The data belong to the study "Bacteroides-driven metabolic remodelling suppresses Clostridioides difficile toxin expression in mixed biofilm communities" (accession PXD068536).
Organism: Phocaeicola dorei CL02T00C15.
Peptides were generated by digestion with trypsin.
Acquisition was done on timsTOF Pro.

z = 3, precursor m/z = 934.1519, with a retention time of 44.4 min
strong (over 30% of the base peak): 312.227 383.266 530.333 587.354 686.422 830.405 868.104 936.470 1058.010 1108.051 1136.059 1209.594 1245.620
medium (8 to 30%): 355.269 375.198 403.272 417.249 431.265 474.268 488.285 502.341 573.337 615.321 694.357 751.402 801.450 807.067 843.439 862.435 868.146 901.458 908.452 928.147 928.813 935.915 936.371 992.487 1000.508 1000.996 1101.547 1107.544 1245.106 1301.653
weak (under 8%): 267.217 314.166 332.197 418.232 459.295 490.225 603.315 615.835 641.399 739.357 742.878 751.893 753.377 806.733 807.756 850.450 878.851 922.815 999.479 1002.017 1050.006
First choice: VVLAFGVDQGEGQLSAKPELENTAAEK
Probability: 99%
Runners-up: none
Chemical formula: C122H198N32O43; Observed mass: 2799.434 Da
Explained peaks: b3 at 312.227; internal-LAF at 332.197; a4 at 355.269; b4 at 383.266; y4 at 418.232; internal-VLAF at 431.265; a5 at 502.341; b5 at 530.333; b6 at 587.354; y11(2+) at 615.321; b7 at 686.422; y13(2+) at 694.357; b8 at 801.450; y24(3+) at 830.405; y16(2+) at 843.439; b17(2+) at 850.450; y25(3+) at 868.104; precursor-18(3+) at 928.147; y18(2+) at 936.470; y19(2+) at 1000.508; y20(2+) at 1058.010; y10 at 1101.547; y21(2+) at 1107.544; y21(2+) isotope at 1108.051; y22(2+) at 1136.059; y23(2+) at 1209.594; y24(2+) at 1245.106; y25(2+) at 1301.653